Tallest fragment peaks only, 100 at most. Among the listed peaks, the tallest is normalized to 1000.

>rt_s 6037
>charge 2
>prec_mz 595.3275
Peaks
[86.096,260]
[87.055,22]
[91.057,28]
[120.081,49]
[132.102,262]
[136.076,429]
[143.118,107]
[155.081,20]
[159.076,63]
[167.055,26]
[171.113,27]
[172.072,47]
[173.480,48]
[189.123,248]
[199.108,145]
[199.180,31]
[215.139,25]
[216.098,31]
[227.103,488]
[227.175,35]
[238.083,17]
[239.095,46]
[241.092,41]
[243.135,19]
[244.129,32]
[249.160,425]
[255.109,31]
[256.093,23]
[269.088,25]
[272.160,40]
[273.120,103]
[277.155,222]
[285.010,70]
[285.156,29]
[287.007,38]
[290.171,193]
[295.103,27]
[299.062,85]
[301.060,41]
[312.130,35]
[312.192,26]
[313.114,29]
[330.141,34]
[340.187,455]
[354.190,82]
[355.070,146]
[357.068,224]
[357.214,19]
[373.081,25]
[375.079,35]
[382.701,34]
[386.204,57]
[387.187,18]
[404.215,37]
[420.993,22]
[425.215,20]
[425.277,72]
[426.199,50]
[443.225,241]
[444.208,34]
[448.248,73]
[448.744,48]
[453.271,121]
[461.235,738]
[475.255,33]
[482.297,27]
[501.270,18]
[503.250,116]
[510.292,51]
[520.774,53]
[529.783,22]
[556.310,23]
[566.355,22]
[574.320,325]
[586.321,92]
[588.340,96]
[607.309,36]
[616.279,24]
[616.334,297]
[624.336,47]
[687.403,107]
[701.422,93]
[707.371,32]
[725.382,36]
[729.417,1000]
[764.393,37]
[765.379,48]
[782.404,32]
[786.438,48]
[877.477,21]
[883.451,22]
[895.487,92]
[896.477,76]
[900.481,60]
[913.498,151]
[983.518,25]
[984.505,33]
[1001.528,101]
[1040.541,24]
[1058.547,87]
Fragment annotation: y1 +L at 132.10, y2 +G at 189.12, y3 +T at 290.17, y4 +N at 404.22, y5 +G at 461.24, y6 +L at 574.32, y7 +L at 687.40, y9 +PE at 913.50, b2 +YL at 277.16, b4 +PE at 503.25, b5 +L at 616.33, b6 +L at 729.42, b7 +G at 786.44, b8 +N at 900.48, b9 +T at 1001.53, b10 +G at 1058.55, y2-H2O at 171.11, y3-H2O at 272.16, y4-H2O at 386.20, y4-NH3 at 387.19, y5-H2O at 443.23, y5-NH3 at 444.21, y6-H2O at 556.31, y9-H2O at 895.49, y9-NH3 at 896.48, b8-NH3 at 883.45, b9-H2O at 983.52, b9-NH3 at 984.51, b10-H2O at 1040.54, a2 at 249.16, a4 at 475.26, a5 at 588.34, a6 at 701.42, parent-H2O^2+ at 586.32, internal TG at 159.08, internal GN at 172.07, internal PE-CO at 199.11, internal LL-CO at 199.18, internal EL-CO at 215.14, internal NT at 216.10, internal PE at 227.10, internal LL at 227.18, internal EL at 243.14, internal GNT-H2O at 255.11, internal GNT at 273.12, internal LGN at 285.16, internal GNTG at 330.14, internal LPE at 340.19, internal LPEL at 453.27, internal PELLG at 510.29, internal PELLGN at 624.34, immonium L/I at 86.10, immonium N at 87.06, immonium Y at 136.08
Rank 1: YLPELLGNTGL
Confidence: firm
Modified residues: none
Molecular formula: C55H88N12O17
Theoretical neutral mass: 1188.6390 Da
Precursor error: +1.2 ppm
Matched intensity: 79%
Backbone bonds with an ion: 8 of 10
From protein: HEAT repeat-containing protein 6 (HEATR6, Q6AI08)
Species: Homo sapiens
Residues the ladder does not order: Y1-L2, P3-E4

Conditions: Species: Homo sapiens. The sample: run type: fraction series; strain: SK-N-MC expressing HLA-A*02:01; material: cells; health: Ewing sarcoma; treatment: interferon gamma; dose: 100 IU/mL; time: 24 h; extract: HLA class I peptides (bb7.2 immunoprecipitation); fraction: 2. Sample preparation did not include digestion with a protease. Run on Orbitrap Fusion, fragmented with HCD.